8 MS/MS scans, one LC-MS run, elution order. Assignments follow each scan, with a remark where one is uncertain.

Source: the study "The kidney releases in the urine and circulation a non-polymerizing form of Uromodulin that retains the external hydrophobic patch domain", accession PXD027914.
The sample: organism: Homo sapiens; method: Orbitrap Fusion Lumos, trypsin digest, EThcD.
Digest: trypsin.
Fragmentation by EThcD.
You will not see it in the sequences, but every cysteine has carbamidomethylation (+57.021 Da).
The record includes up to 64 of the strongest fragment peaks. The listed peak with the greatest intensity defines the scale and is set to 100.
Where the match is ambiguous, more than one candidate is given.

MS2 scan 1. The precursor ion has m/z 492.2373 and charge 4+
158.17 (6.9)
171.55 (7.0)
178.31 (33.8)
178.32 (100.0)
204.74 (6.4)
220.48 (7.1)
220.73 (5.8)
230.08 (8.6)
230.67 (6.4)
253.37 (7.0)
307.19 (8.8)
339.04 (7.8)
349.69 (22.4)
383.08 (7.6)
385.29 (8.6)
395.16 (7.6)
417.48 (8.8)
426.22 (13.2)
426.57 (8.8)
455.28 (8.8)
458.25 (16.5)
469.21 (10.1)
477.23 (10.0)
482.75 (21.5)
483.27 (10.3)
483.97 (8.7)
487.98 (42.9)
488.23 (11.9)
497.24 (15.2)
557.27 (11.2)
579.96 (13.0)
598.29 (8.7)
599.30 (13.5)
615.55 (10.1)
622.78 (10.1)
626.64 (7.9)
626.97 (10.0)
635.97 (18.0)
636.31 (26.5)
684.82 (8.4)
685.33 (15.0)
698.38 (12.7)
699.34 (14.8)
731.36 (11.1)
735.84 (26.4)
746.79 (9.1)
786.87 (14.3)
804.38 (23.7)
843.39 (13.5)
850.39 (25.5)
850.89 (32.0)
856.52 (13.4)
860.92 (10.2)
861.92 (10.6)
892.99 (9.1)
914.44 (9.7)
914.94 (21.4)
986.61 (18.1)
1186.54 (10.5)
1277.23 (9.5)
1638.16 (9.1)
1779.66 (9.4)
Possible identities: {"NDLHTTSGDDLGQVTQKH": "99%"}
Theoretical neutral mass: 1964.9188 Da
Mass error: +0.7 ppm
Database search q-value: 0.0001
Neutral mass: 1964.920 Da
Order taken from the database: N1-D2, D9-L11, G12-V14, T15-Q16
Ions assigned: 487.98: p-NH3⁴⁺ | 850.89: c16²⁺ 13C | 735.84: c14²⁺ | 850.39: c16²⁺ | 804.38: z15²⁺ | 497.24: c4 | 685.33: z13²⁺ | 699.34: c6 | 599.30: y11²⁺ | 843.39: c8 | 488.23: p-NH3⁴⁺ 13C | 1186.54: c11 | 860.92: z16²⁺ | 914.44: c17²⁺ | 598.29: c5 | 230.08: b2 | 684.82: y13-NH3²⁺

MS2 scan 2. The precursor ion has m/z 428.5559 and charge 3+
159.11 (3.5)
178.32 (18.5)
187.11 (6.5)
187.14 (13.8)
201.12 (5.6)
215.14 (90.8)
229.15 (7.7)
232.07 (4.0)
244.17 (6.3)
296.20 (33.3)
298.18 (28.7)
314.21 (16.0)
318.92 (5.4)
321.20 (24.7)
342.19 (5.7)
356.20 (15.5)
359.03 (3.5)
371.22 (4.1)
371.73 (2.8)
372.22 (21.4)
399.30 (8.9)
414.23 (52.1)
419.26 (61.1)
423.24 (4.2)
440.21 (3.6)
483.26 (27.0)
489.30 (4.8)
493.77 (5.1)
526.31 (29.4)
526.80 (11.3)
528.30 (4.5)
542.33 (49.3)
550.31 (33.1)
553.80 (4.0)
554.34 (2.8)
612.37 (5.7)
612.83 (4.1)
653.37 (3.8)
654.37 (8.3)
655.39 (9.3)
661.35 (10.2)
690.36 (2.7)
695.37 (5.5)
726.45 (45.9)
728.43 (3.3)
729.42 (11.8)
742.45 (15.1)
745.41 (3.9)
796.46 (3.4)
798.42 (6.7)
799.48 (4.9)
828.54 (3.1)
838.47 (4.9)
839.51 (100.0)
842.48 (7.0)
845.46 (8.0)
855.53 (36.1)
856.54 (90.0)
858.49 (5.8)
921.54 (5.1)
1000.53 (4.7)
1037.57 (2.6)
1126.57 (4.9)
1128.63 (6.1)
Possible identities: {"ACDLIVVGSHGR": "90%"}
Theoretical neutral mass: 1282.6452 Da
Mass error: +0.5 ppm
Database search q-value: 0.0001
Neutral mass: 1282.646 Da
Order taken from the database: A1-C2, V6-G8, S9-G11
Ions assigned: 526.80: y10²⁺ | 845.46: c8 | 695.37: z7 | 921.54: z9 | 1126.57: c11 | 232.07: b2 | 440.21: z4 | 1037.57: z10+H

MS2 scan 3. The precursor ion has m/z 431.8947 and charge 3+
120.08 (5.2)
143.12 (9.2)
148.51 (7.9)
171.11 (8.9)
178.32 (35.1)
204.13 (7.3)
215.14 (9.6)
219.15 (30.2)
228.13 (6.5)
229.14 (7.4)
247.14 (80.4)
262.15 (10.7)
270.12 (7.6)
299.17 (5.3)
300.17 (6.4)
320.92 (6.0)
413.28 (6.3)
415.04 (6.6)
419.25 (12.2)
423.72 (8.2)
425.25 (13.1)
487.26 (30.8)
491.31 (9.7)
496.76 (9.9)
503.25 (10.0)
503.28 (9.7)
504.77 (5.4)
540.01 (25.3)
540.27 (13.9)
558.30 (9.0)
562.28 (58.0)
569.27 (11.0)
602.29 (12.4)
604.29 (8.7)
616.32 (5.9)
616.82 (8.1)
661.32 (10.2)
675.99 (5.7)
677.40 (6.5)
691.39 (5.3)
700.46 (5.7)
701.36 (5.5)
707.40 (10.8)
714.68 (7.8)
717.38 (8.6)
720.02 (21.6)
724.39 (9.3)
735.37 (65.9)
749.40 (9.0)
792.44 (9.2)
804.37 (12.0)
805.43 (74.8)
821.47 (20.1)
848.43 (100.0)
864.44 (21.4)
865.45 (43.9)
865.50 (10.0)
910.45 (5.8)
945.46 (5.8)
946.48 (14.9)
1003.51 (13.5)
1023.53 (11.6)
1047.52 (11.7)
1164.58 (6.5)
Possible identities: {"LGDEATFQTLAK": "90%"}
Theoretical neutral mass: 1292.6612 Da
Mass error: +0.8 ppm
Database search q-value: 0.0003
Neutral mass: 1292.662 Da
Order taken from the database: L1-G2, E4-A5, F7-A11
Ions assigned: 562.28: y10²⁺ | 707.40: y6 | 503.25: c5 | 496.76: z9²⁺ | 143.12: a2 | 792.44: z7 | 171.11: b2 | 604.29: c6 | 1164.58: c11 | 504.77: y9²⁺ | 691.39: z6 | 120.08: immonium F

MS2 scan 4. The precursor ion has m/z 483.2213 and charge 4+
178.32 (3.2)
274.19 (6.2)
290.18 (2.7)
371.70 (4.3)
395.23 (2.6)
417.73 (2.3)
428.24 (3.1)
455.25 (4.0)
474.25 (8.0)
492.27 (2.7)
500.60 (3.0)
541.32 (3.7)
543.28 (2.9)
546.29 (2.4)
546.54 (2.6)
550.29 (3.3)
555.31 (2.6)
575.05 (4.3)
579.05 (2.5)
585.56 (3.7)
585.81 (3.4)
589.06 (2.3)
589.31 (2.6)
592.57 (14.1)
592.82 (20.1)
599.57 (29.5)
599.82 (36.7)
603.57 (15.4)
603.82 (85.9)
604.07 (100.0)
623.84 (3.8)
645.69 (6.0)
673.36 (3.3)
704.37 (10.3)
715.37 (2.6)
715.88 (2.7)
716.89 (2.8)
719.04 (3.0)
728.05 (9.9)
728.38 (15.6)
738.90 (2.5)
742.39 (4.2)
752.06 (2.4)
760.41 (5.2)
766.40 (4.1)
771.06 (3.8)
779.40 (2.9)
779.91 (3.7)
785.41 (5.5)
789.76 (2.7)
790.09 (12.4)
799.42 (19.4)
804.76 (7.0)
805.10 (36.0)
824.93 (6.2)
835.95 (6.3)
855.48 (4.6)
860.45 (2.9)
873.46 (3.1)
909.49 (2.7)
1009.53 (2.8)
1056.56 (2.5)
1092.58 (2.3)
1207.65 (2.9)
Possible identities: {"EGRGDNWDGMTGTAGIHR": "60%", "something else": "40%"}
Neutral mass: 1928.856 Da
Ions assigned: no assignments

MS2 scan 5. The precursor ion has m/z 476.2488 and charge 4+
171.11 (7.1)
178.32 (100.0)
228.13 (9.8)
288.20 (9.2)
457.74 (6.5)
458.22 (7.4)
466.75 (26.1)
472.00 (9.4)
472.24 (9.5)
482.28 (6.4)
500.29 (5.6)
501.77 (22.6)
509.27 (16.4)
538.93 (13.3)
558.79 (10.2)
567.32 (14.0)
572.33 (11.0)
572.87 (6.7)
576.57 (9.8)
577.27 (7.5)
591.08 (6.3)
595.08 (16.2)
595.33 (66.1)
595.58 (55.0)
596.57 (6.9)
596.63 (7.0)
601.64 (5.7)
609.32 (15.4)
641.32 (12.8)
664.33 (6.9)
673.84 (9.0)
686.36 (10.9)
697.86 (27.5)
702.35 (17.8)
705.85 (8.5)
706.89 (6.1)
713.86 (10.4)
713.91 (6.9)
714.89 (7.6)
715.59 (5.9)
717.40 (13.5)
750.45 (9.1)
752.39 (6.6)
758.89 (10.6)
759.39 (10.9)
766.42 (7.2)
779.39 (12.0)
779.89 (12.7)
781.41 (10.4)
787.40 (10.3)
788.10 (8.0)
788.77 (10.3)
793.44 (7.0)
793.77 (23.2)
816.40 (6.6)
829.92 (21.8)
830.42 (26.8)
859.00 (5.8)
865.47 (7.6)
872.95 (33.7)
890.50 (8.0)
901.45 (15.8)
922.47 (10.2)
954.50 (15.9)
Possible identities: {"VQTYLKDHNTEGLDIR": "99%"}
Theoretical neutral mass: 1900.9643 Da
Mass error: +0.9 ppm
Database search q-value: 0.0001
Neutral mass: 1900.966 Da
Order taken from the database: none
Ions assigned: 872.95: c15²⁺ | 697.86: z12²⁺ | 830.42: z14²⁺ 13C | 501.77: c8²⁺ | 829.92: z14²⁺ | 702.35: c12²⁺ | 509.27: c4 | 901.45: z8 | 609.32: c10²⁺ | 538.93: b14³⁺ | 641.32: z11²⁺ | 779.89: z13²⁺ 13C | 779.39: z13²⁺ | 686.36: z6 | 759.39: c13²⁺ 13C | 758.89: c13²⁺ | 787.40: z7 | 558.79: c9²⁺ | 228.13: b2 | 472.24: p-NH3⁴⁺ 13C | 472.00: p-NH3⁴⁺ | 288.20: y2 | 750.45: c6 | 673.84: c11²⁺ | 865.47: c7 | 577.27: z10²⁺ | 816.40: c14²⁺ | 601.64: y15³⁺ | 500.29: z4

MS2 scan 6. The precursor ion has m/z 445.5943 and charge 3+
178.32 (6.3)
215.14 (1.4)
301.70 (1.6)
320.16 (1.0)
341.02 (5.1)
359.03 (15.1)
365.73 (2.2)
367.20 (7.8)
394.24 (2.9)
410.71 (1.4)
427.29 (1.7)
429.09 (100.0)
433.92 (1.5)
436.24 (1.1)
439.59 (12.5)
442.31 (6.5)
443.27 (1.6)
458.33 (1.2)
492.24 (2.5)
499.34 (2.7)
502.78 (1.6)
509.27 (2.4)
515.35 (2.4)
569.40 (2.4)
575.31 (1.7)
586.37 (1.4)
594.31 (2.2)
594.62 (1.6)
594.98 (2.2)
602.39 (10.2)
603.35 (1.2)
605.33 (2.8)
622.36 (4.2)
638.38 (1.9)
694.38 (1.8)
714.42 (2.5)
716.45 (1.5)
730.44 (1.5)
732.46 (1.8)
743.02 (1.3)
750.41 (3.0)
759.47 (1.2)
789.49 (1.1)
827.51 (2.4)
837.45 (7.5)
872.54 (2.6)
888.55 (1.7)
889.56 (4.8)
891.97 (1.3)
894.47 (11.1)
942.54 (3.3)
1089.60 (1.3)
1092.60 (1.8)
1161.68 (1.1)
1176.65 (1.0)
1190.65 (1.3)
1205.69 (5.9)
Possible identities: {"KTFDLQSGVVIK": "99%"}
Theoretical neutral mass: 1333.7606 Da
Mass error: +0.4 ppm
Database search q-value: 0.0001
Neutral mass: 1333.761 Da
Order taken from the database: none
Ions assigned: 439.59: p-H2O³⁺ | 894.47: c8 | 602.39: y6 | 367.20: b6²⁺ | 837.45: c7 | 442.31: z4 | 1205.69: c11 | 622.36: c5 | 942.54: z9 | 750.41: c6 | 394.24: c3 | 605.33: b5 | 499.34: z5 | 492.24: b4 | 714.42: z7 | 515.35: y5 | 827.51: z8 | 509.27: c4 | 365.73: y7²⁺ | 1092.60: c10 | 301.70: y6²⁺ | 730.44: y7 | 410.71: b7²⁺ | 586.37: z6 | 1190.65: z11 | 1089.60: z10 | 458.33: y4 | 603.35: c11²⁺

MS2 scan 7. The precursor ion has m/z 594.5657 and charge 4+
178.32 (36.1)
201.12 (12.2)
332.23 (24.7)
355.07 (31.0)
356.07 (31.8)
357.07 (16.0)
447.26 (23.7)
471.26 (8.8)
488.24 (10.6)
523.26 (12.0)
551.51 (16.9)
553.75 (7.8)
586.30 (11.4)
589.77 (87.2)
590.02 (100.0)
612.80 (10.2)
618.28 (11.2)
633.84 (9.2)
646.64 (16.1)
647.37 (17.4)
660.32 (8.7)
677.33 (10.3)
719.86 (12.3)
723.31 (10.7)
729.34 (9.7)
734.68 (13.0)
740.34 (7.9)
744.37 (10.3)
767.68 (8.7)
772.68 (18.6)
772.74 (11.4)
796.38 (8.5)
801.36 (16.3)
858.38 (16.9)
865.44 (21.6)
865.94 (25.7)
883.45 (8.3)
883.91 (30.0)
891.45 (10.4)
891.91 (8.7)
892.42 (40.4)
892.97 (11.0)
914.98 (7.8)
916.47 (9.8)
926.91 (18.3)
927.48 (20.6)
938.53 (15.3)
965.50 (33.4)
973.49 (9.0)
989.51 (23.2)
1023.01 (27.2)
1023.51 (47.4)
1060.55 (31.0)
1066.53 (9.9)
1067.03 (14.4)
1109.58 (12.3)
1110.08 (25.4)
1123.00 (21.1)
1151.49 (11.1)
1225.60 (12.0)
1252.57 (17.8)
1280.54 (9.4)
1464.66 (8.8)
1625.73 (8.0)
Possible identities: {"KVSDTVKYDGDYVAVPVNIHR": "99%"}
Theoretical neutral mass: 2374.2281 Da
Mass error: +2.3 ppm
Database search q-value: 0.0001
Neutral mass: 2374.234 Da
Order taken from the database: K1-V2, K7-Y8, D9-G10, Y12-V13, A14-V17, N18-H20
Ions assigned: 1023.51: z18²⁺ 13C | 965.50: z17²⁺ | 1023.01: z18²⁺ | 865.94: z15²⁺ 13C | 1110.08: c20²⁺ 13C | 332.23: c3 | 447.26: c4 | 865.44: z15²⁺ | 927.48: c17²⁺ | 647.37: c6 | 938.53: c8 | 1067.03: z19²⁺ 13C | 719.86: z13²⁺ | 1109.58: c20²⁺ | 1225.60: c11 | 744.37: c13²⁺ | 1066.53: z19²⁺ | 633.84: z11²⁺ | 914.98: z16²⁺

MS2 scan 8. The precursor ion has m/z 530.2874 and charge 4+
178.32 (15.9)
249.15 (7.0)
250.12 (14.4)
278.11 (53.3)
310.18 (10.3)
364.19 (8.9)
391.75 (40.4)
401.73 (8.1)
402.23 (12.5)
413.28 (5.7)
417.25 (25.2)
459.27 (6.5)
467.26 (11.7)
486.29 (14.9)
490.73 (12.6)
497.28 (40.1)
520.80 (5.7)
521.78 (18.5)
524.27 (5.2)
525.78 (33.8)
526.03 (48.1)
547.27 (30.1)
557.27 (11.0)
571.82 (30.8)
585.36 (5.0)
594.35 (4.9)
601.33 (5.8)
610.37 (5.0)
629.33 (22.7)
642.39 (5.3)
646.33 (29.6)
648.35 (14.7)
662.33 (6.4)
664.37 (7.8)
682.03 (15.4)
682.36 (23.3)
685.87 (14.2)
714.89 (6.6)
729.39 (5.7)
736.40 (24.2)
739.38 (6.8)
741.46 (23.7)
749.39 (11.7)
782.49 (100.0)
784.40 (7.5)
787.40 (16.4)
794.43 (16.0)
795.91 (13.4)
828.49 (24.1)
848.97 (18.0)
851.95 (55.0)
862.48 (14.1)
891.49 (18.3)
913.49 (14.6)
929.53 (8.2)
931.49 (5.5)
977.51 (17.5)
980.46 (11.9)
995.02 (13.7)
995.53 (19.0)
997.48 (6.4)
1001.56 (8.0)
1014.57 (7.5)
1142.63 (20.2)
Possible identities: {"QGLTKPVSWQDLTKPEYK": "99%"}
Theoretical neutral mass: 2117.1157 Da
Mass error: +2.3 ppm
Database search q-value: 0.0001
Neutral mass: 2117.120 Da
Order taken from the database: G2-T4, K14-P15
Ions assigned: 851.95: z14²⁺ | 526.03: p-NH3⁴⁺ | 525.78: p-H2O⁴⁺ | 571.82: c10²⁺ | 646.33: z10²⁺ | 417.25: c4 | 736.40: c13²⁺ | 828.49: c8 | 741.46: c7 | 629.33: c11²⁺ | 1142.63: c10 | 995.53: y17²⁺ | 848.97: c15²⁺ | 977.51: z8 | 787.40: y13-NH3²⁺ | 648.35: z5 | 913.49: c16²⁺ | 685.87: c12²⁺ | 862.48: z7 | 995.02: c17²⁺ | 795.91: y13²⁺ | 749.39: z6 | 310.18: y2 | 664.37: y5 | 1014.57: c9 | 739.38: z12²⁺ | 642.39: c6